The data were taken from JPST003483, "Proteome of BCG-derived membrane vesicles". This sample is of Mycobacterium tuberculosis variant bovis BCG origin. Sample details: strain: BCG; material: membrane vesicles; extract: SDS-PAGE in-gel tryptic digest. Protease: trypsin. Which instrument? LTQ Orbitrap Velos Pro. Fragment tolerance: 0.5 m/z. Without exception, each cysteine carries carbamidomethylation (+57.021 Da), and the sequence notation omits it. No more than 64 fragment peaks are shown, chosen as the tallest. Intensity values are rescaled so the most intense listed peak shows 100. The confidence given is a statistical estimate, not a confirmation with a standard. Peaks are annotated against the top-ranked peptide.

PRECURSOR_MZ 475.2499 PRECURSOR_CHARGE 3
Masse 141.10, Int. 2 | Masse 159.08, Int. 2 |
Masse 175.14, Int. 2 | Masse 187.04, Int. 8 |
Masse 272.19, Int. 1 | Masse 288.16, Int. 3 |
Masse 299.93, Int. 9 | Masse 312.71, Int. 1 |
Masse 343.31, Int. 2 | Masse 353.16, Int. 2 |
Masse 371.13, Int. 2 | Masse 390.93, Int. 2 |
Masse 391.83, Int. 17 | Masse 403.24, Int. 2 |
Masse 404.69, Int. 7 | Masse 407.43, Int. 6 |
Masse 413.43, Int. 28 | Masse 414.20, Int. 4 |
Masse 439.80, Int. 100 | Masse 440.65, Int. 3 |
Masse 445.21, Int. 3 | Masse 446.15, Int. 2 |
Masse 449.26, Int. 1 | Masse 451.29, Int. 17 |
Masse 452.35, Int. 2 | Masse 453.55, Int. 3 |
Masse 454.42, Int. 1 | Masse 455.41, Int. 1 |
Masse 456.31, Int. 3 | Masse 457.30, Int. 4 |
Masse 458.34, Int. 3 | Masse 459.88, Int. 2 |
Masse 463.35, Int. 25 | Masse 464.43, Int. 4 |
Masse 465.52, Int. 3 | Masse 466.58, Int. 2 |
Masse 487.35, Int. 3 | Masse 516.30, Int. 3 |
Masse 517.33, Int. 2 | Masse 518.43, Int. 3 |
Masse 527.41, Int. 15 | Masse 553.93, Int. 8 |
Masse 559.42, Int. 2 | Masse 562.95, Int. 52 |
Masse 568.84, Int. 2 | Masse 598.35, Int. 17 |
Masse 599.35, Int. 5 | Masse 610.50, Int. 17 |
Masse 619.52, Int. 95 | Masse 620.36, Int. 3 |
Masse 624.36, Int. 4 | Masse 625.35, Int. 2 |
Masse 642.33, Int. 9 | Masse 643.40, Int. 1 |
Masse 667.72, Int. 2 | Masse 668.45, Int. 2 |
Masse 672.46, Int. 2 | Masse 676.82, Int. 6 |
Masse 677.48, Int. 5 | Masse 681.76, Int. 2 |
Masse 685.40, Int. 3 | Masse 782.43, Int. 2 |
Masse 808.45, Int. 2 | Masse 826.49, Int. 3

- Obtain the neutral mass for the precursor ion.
  Using (m/z − 1.00728) × 3, the mass is 1422.728 Da.

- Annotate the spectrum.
  y2 +LR = 288.16 | y3 +Y = 451.29 | y4 +F = 598.35 | y4²⁺ = 299.93 | y5 +S = 685.40 | y6 +P = 782.43 | y6²⁺ = 391.83 | y9²⁺ +ARD = 562.95 | y10²⁺ +L = 619.52 | y11²⁺ +D = 676.82 | b2 +AD = 187.04 | b4 +LA = 371.13 | b6 +RD = 642.33 | b8 +PS = 826.49 | b9²⁺ +F = 487.35 | y10-H2O²⁺ = 610.50 | b4-H2O = 353.16 | b6-H2O = 624.36 | y10³⁺ or b8²⁺ = 413.43 | y8²⁺ or b5 = 527.41 | y3+i = 452.35 | y4+i = 599.35 | b6+i = 643.40

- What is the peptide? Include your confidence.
  ADLARDPSFYLR
P(correct): 99%
Alternative assignments: none found